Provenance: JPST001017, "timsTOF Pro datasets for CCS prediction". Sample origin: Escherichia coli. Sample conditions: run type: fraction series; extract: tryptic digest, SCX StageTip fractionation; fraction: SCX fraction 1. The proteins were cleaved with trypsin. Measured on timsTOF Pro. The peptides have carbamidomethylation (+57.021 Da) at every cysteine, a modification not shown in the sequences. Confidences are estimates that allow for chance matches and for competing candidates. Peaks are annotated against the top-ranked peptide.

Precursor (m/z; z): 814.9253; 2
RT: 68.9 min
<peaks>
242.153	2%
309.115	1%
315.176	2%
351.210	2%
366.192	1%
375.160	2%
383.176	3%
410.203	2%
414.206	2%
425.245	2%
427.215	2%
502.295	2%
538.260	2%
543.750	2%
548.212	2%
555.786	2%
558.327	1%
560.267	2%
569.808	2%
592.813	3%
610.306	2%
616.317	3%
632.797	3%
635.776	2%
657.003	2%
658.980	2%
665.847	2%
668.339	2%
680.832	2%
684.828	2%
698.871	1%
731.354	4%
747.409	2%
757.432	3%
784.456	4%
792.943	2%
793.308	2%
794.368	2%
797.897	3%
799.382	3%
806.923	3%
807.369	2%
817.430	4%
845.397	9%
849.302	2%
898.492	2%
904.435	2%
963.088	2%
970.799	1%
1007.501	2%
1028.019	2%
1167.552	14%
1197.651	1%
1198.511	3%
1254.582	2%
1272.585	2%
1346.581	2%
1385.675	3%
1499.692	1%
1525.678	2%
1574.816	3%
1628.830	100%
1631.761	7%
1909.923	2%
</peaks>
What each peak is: b10^2+ = 543.750 | b13-17^2+ = 684.828 | b6 = 731.354 | y8 = 784.456 | b7 = 845.397 | y9 = 898.492 | b11-18 = 1167.552 | b12-18 = 1254.582 | b12 = 1272.585 | b13 = 1385.675 | precursor = 1628.830
Candidate: GEIFHFNPGSVSIPK
Estimated confidence: probable, 90%
Elemental formula: C76H113N19O21; Explained intensity: 56%; Bonds covered: 5 of 14; Observed mass: 1627.836 Da; Order not shown by the fragments: G1-F6, P8-S10, V11-S12, P14-K15